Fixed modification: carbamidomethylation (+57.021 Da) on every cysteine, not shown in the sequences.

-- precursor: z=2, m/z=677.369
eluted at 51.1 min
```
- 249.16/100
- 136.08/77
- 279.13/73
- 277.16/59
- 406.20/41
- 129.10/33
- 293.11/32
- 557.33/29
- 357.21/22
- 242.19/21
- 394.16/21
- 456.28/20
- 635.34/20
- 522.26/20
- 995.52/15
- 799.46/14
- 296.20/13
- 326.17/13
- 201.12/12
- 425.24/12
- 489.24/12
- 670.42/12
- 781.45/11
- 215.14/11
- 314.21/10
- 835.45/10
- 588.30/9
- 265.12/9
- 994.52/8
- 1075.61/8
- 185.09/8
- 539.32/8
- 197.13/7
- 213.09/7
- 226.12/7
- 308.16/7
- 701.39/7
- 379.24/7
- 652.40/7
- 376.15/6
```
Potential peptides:
  IYELTVLKDPY (confident)
Modifications: none
Molecular formula: C65H100N12O19
Calculated mass: 1352.7228 Da
Cleavages seen: 7 of 10
From protein: CUGBP Elav-like family member 5 (CELF5, Q8N6W0)
Protein's organism: Homo sapiens
Measured neutral mass: 1352.723 Da
Stretches of unproven order: I1-Y2, T5-V6, P10-Y11
Matched peaks: y2 = 279.13; y3 = 394.16; y4 = 522.26; y5 = 635.34; y7 = 835.45; b2 = 277.16; b3 = 406.20; b9 = 1075.61; y3-H2O = 376.15; b6-H2O = 701.39; a2 = 249.16; DP-CO internal = 185.09; LT-H2O internal = 197.13; TV internal = 201.12; DP internal = 213.09; LT internal = 215.14; LK internal = 242.19; YE-CO internal = 265.12; YE internal = 293.11; LTV-H2O internal = 296.20; LTV internal = 314.21; LKD internal = 357.21; VLKD internal = 456.28; immonium Y = 136.08

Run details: The sample material stems from Homo sapiens. How were the ions fragmented? By HCD.